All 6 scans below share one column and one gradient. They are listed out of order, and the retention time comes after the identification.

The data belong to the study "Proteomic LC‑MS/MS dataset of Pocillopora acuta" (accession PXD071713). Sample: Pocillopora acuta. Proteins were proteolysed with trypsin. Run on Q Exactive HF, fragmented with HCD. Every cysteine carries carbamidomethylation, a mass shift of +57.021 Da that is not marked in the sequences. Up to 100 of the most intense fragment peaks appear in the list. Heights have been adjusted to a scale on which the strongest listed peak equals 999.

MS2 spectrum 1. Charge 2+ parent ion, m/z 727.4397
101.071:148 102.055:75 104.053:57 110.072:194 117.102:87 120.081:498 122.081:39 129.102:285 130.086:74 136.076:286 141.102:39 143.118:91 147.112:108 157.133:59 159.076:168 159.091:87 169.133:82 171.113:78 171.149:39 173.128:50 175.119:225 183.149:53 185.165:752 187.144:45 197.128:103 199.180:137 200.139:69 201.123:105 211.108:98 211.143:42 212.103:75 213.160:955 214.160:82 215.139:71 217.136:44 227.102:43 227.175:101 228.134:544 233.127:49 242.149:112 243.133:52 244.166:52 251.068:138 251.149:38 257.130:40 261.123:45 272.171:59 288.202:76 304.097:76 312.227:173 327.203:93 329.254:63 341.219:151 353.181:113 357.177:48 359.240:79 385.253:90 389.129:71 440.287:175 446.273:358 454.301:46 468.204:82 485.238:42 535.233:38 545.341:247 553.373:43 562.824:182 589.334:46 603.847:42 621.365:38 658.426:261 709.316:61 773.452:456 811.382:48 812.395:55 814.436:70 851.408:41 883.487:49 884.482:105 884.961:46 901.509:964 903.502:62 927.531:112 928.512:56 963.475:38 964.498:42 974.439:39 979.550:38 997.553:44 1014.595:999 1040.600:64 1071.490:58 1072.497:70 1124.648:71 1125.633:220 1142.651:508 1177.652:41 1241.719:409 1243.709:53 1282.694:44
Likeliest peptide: LVVQLQDLVSALR [99%]
Ion assignments: 101.071 (imm(Q)) | 159.076 (internal-SA) | 175.119 (y_1) | 185.165 (a_2) | 200.139 (internal-VQ-CO) | 213.160 (b_2) | 228.134 (internal-VQ) | 242.149 (internal-QL) | 288.202 (y_2) | 312.227 (b_3) | 327.203 (internal-VVQ) | 341.219 (internal-VQL) | 357.177 (internal-LQD) | 359.240 (y_3) | 440.287 (b_4) | 446.273 (y_4) | 485.238 (internal-QLQD) | 545.341 (y_5) | 553.373 (b_5) | 562.824 (y_10-H2O++) | 621.365 (y_11++) | 658.426 (y_6) | 773.452 (y_7) | 884.482 (y_8-NH3) | 901.509 (y_8) | 1014.595 (y_9) | 1124.648 (y_10-H2O) | 1125.633 (y_10-NH3) | 1142.651 (y_10) | 1241.719 (y_11)
RT (min): 49.2

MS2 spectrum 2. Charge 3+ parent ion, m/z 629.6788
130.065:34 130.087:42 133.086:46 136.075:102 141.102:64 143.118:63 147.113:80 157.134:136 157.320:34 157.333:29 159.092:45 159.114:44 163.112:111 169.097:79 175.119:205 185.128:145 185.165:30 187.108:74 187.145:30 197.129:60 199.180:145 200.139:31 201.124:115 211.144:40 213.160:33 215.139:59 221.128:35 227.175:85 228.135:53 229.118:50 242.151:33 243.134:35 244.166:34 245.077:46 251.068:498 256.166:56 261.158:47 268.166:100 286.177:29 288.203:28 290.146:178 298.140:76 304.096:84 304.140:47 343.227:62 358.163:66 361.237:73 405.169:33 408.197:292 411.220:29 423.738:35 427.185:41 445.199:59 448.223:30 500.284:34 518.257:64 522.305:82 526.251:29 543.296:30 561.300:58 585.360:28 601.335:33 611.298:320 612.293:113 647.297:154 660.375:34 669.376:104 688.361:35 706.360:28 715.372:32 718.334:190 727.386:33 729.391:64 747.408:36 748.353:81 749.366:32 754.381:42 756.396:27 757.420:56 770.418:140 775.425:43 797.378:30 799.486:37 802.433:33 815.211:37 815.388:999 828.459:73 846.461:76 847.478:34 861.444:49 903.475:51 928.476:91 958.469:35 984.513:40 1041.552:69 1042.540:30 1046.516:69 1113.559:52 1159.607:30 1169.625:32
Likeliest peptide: VSVIFATGALLPAELDDR [99%]
Ion assignments: 159.114 (a_2) | 169.097 (b_2-H2O) | 175.119 (y_1) | 187.108 (b_2) | 242.151 (internal-GAL) | 268.166 (b_3-H2O) | 286.177 (b_3) | 290.146 (y_2) | 298.140 (internal-PAE) | 405.169 (y_3) | 408.197 (y_7++) | 411.220 (internal-LPAE) | 518.257 (y_4) | 526.251 (internal-PAELD) | 647.297 (y_5) | 718.334 (y_6) | 757.420 (b_8-H2O) | 775.425 (b_8) | 797.378 (y_7-H2O) | 815.388 (y_7) | 828.459 (b_9-H2O) | 846.461 (b_9) | 928.476 (y_8) | 1041.552 (y_9) | 1169.625 (y_11)
RT (min): 47.4

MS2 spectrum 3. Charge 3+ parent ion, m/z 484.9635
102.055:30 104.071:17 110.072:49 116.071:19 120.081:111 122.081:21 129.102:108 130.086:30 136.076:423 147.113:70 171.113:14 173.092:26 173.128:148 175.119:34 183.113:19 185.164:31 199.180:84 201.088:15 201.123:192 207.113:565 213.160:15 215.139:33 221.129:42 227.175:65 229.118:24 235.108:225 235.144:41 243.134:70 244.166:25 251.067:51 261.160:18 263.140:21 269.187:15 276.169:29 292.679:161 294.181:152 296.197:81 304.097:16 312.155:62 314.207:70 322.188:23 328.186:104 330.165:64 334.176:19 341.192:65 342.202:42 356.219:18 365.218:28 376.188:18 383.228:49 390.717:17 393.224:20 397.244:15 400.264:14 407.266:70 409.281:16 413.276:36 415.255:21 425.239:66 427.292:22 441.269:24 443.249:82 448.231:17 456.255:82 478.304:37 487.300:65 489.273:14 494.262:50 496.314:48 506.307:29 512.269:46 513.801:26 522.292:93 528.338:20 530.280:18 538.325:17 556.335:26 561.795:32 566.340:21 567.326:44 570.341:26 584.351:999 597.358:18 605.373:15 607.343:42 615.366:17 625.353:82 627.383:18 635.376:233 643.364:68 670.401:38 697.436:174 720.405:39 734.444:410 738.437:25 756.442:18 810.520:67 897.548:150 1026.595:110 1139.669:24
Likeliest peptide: ISLLESLLPSRPK [99%]
Ion assignments: 102.055 (imm(E)) | 129.102 (y_1-H2O) | 130.086 (y_1-NH3) | 147.113 (y_1) | 173.128 (a_2) | 183.113 (b_2-H2O) | 201.123 (b_2) | 244.166 (y_2) | 292.679 (y_5++) | 296.197 (b_3-H2O) | 312.155 (internal-LES-H2O) | 314.207 (b_3) | 330.165 (internal-LES) | 341.192 (internal-PSR) | 356.219 (internal-LLE) | 400.264 (y_3) | 409.281 (b_4-H2O) | 427.292 (b_4) | 443.249 (internal-SLLE) | 487.300 (y_4) | 513.801 (y_9++) | 528.338 (a_5) | 538.325 (b_5-H2O) | 556.335 (b_5) | 566.340 (y_5-H2O) | 567.326 (y_5-NH3) | 570.341 (y_10++) | 584.351 (y_5) | 625.353 (b_6-H2O) | 643.364 (b_6) | 670.401 (y_12++) | 697.436 (y_6) | 738.437 (b_7-H2O) | 756.442 (b_7) | 810.520 (y_7) | 897.548 (y_8) | 1026.595 (y_9) | 1139.669 (y_10)
RT (min): 40.6

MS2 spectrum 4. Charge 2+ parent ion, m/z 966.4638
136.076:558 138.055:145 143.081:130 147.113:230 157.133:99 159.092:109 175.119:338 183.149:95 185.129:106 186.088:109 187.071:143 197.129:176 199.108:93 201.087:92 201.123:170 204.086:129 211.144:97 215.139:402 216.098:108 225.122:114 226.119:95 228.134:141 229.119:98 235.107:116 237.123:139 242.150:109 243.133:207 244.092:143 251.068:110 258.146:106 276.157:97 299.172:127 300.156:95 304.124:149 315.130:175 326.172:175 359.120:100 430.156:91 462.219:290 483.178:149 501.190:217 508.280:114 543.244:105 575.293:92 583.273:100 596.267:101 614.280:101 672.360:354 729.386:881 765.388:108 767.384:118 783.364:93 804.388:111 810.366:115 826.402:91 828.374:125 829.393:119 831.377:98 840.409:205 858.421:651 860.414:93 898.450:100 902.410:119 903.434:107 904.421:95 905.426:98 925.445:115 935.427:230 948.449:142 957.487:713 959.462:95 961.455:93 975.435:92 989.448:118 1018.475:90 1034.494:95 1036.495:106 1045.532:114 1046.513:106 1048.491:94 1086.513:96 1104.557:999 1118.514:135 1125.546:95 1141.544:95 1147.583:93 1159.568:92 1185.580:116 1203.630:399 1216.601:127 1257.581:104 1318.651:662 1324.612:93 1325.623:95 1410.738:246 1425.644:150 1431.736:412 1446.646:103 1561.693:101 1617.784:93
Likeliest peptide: AAGDGELDVFVEGPLGEEK [99%]
Ion assignments: 143.081 (b_2) | 147.113 (y_1) | 183.149 (internal-PL-CO) | 187.071 (internal-GE) | 201.123 (internal-LD-CO) | 211.144 (internal-PL) | 215.139 (internal-EL-CO) | 225.122 (internal-EL-H2O) | 229.119 (internal-LD) | 243.133 (internal-EL) | 244.092 (internal-AGD) | 258.146 (y_2-H2O) | 276.157 (y_2) | 300.156 (internal-GEL) | 315.130 (b_4) | 359.120 (internal-GDGE) | 462.219 (y_4) | 483.178 (b_6-H2O) | 501.190 (b_6) | 596.267 (b_7-H2O) | 614.280 (b_7) | 672.360 (y_6) | 729.386 (y_7) | 810.366 (b_9-H2O) | 828.374 (b_9) | 840.409 (y_8-H2O) | 858.421 (y_8) | 957.487 (y_9) | 975.435 (b_10) | 1104.557 (y_10) | 1203.630 (y_11) | 1318.651 (y_12) | 1431.736 (y_13) | 1617.784 (y_15)
RT (min): 40.3

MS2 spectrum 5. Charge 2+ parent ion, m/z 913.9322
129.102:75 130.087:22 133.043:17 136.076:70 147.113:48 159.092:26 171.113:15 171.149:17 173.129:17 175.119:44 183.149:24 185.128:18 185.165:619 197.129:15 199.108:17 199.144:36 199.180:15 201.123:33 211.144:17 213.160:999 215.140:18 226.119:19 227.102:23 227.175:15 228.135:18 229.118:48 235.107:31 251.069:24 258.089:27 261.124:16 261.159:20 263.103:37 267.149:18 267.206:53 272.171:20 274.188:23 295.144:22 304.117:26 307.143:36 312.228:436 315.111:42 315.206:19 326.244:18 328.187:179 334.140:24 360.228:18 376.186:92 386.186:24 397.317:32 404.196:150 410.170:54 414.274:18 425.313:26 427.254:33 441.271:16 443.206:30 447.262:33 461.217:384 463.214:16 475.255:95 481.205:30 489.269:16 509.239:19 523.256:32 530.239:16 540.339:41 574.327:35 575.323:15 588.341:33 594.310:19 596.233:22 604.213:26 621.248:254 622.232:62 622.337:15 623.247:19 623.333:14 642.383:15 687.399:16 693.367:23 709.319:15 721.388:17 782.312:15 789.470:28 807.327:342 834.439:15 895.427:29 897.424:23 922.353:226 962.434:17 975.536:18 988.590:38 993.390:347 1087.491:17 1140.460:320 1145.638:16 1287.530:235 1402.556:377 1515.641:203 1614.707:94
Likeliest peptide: LVVIDFFADWCGPCK [99%]
Ion assignments: 129.102 (y_1-H2O) | 130.087 (y_1-NH3) | 133.043 (imm(C(cam))) | 147.113 (y_1) | 159.092 (imm(W)) | 171.149 (internal-VV-CO) | 185.165 (a_2) | 199.144 (internal-VV) | 201.123 (internal-ID-CO) | 213.160 (b_2) | 229.118 (internal-ID) | 235.107 (internal-DF-CO) | 258.089 (internal-PC) | 263.103 (internal-DF) | 267.149 (internal-FF-CO) | 295.144 (internal-FF) | 307.143 (y_2) | 312.228 (b_3) | 315.111 (internal-CGP) | 328.187 (internal-VID) | 334.140 (internal-FAD) | 376.186 (internal-IDF) | 386.186 (y_3-H2O) | 397.317 (a_4) | 404.196 (y_3) | 410.170 (internal-DFF) | 425.313 (b_4) | 427.254 (internal-VVID) | 443.206 (y_4-H2O) | 461.217 (y_4) | 475.255 (internal-VIDF) | 481.205 (internal-DFFA) | 523.256 (internal-IDFF) | 540.339 (b_5) | 621.248 (y_5) | 807.327 (y_6) | 922.353 (y_7) | 993.390 (y_8) | 1140.460 (y_9) | 1287.530 (y_10) | 1402.556 (y_11) | 1515.641 (y_12) | 1614.707 (y_13)
RT (min): 53.1

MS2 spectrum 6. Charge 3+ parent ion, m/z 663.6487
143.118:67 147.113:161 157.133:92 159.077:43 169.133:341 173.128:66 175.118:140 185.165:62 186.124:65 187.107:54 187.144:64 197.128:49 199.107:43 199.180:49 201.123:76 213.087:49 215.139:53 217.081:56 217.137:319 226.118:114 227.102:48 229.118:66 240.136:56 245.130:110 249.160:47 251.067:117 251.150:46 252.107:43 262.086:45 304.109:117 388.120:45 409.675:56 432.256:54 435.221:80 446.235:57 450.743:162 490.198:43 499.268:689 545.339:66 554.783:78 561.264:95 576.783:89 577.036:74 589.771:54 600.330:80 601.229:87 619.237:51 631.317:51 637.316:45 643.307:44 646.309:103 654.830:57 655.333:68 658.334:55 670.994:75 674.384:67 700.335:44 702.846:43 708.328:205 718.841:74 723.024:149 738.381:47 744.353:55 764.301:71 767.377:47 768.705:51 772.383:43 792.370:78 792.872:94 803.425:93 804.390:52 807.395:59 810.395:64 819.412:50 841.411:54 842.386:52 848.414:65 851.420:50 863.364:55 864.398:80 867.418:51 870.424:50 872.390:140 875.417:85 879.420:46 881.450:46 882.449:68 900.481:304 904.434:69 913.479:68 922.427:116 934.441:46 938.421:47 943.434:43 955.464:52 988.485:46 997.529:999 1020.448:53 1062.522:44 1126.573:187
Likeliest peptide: LMEEM(+15.99)NVEPPEELREK [95%] / LM(+15.99)EEMNVEPPEELREK [5%]
The doubt is over which residue is modified.
Ion assignments (top candidate): 147.113 (y_1) | 217.137 (a_2) | 245.130 (b_2) | 432.256 (y_3) | 450.743 (y_7++) | 490.198 (internal-EM(+15.99)NV) | 499.268 (y_8++) | 545.339 (y_4) | 554.783 (y_9-H2O++) | 674.384 (y_5) | 764.301 (b_6) | 803.425 (y_6) | 863.364 (b_7) | 864.398 (y_14-NH3++) | 900.481 (y_7) | 938.421 (y_15++) | 997.529 (y_8) | 1126.573 (y_9)
RT (min): 24.8